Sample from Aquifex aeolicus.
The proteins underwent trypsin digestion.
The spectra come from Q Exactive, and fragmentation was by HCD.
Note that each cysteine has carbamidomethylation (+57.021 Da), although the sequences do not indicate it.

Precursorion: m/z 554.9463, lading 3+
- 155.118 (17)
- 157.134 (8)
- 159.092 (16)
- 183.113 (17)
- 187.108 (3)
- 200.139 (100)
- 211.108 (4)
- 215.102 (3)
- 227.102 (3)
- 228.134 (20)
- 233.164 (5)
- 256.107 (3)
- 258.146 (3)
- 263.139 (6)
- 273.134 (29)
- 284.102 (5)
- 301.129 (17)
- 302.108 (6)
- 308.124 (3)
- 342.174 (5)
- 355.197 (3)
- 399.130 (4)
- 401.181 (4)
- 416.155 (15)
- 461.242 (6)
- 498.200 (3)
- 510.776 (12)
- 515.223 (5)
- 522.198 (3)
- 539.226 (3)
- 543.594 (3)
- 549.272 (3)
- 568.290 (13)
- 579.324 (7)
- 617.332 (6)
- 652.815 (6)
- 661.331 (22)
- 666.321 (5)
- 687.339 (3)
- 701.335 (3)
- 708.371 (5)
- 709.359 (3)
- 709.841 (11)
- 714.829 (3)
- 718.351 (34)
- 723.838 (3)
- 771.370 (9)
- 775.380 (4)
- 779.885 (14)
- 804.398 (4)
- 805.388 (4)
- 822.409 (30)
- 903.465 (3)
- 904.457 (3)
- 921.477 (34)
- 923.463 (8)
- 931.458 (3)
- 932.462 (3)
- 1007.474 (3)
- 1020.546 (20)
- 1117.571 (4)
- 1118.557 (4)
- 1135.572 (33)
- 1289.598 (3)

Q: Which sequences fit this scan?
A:
- NINWDVVNERFEK 0.99

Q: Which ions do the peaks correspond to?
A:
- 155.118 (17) none
- 157.134 (8) none
- 159.092 (16) Imm-W
- 183.113 (17) none
- 187.108 (3) int(DV-CO)
- 200.139 (100) a2
- 211.108 (4) b2-NH3
- 215.102 (3) int(DV)
- 227.102 (3) none
- 228.134 (20) b2
- 233.164 (5) none
- 256.107 (3) none
- 258.146 (3) y2-H2O
- 263.139 (6) none
- 273.134 (29) int(NW-CO)
- 284.102 (5) none
- 301.129 (17) int(NW)
- 302.108 (6) none
- 308.124 (3) none
- 342.174 (5) b3
- 355.197 (3) none
- 399.130 (4) none
- 401.181 (4) int(WDV)
- 416.155 (15) int(NWD)
- 461.242 (6) y7^2
- 498.200 (3) none
- 510.776 (12) y8^2
- 515.223 (5) int(NWDV)
- 522.198 (3) none
- 539.226 (3) none
- 543.594 (3) none
- 549.272 (3) prec-NH3^3
- 568.290 (13) y9^2
- 579.324 (7) y4
- 617.332 (6) none
- 652.815 (6) y10-NH3^2
- 661.331 (22) y10^2
- 666.321 (5) none
- 687.339 (3) none
- 701.335 (3) none
- 708.371 (5) y5
- 709.359 (3) none
- 709.841 (11) y11-NH3^2
- 714.829 (3) none
- 718.351 (34) y11^2
- 723.838 (3) none
- 771.370 (9) none
- 775.380 (4) none
- 779.885 (14) none
- 804.398 (4) y6-H2O
- 805.388 (4) y6-NH3
- 822.409 (30) y6
- 903.465 (3) y7-H2O
- 904.457 (3) y7-NH3
- 921.477 (34) y7
- 923.463 (8) none
- 931.458 (3) none
- 932.462 (3) none
- 1007.474 (3) none
- 1020.546 (20) y8
- 1117.571 (4) y9-H2O
- 1118.557 (4) none
- 1135.572 (33) y9
- 1289.598 (3) none

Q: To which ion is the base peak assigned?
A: m/z: 200.139 | Ion: a2 | Description: the first 2 residues (NI), charge 1+, minus CO